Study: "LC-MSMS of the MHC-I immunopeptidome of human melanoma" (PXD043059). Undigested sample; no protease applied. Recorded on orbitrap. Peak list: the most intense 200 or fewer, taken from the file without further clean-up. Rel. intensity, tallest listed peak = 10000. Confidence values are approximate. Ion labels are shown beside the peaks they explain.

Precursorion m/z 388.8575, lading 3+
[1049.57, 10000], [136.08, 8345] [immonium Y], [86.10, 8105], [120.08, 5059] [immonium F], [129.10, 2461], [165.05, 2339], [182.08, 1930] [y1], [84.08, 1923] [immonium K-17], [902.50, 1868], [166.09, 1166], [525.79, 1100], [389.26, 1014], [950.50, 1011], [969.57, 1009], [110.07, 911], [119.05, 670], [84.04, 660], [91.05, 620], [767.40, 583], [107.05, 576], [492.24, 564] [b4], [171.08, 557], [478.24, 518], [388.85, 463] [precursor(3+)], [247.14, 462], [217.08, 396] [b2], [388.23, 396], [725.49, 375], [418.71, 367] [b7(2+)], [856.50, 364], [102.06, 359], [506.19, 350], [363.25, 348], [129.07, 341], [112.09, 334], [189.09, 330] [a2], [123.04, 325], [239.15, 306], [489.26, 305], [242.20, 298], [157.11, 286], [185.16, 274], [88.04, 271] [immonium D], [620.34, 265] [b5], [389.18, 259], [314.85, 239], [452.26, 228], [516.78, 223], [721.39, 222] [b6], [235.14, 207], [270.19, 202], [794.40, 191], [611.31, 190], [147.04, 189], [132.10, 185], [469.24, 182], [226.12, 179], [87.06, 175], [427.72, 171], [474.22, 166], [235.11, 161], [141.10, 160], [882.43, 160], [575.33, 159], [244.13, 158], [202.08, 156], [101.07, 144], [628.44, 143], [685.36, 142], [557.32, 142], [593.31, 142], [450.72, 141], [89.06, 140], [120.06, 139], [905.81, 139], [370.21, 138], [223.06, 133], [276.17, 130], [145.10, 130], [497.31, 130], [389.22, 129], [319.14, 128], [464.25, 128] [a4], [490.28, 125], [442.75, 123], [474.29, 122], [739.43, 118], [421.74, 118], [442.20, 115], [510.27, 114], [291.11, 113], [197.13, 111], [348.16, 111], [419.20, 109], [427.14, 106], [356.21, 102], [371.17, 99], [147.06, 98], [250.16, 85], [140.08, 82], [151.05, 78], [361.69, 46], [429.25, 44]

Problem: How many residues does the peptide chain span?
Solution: Peptide length = 9 residues.

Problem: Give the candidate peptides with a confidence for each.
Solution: TDKFKTDFY (prob. 99%)

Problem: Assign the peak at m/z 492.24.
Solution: The annotation at m/z 492.24 is b4, which stands for the first 4 residues (TDKF), charge 1+.